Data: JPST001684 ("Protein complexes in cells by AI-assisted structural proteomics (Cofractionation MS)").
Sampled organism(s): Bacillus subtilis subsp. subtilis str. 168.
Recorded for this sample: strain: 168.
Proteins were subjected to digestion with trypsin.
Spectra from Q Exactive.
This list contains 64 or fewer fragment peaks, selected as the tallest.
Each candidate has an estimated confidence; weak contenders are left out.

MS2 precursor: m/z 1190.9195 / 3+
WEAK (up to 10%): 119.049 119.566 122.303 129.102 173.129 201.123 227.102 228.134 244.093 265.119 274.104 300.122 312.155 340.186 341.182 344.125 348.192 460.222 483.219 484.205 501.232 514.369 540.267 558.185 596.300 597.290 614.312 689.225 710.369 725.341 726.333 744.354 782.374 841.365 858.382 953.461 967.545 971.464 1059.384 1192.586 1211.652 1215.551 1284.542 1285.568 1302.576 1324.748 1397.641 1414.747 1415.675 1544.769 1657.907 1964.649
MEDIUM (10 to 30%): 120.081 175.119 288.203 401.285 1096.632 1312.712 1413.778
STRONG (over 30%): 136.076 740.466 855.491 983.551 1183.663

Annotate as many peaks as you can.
[(175.119, "y1"), (288.203, "y2"), (401.285, "y3"), (514.369, "y4"), (740.466, "y6"), (855.491, "y7"), (983.551, "y8"), (1096.632, "y9"), (1183.663, "y10"), (1312.712, "y11"), (1413.778, "y12"), (1544.769, "y13"), (1657.907, "y14"), (274.104, "b3"), (501.232, "b5"), (614.312, "b6"), (858.382, "b8"), (971.464, "b9"), (1215.551, "b11"), (1302.576, "b12"), (1415.675, "b13"), (483.219, "b5-H2O"), (484.205, "b5-NH3"), (596.300, "b6-H2O"), (597.290, "b6-NH3"), (725.341, "b7-H2O"), (726.333, "b7-NH3"), (841.365, "b8-NH3"), (953.461, "b9-H2O"), (1284.542, "b12-H2O"), (1285.568, "b12-NH3"), (1397.641, "b13-H2O"), (173.129, "SL-CO internal"), (201.123, "SL internal"), (227.102, "PE internal"), (228.134, "LN internal"), (244.093, "QD internal"), (265.119, "TY internal"), (340.186, "PEL internal"), (348.192, "SLF internal"), (120.081, "imm(F)"), (136.076, "imm(Y)")]

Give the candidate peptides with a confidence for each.
EGSLNIEDIDESLFSTYLMTESLQDPELLIR
Certainty: secure
Runners-up: nothing close

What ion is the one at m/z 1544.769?
The signal at m/z 1544.769 is annotated y13: the last 13 residues (MTESLQDPELLIR), charge 1+.

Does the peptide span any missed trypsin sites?
None present.

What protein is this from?
Isoprenyl transferase (uppS, O31751), residues 178 to 208.

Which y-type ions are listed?
y1, y2, y3, y4, y6, y7, y8, y9, y10, y11, y12, y13 and y14.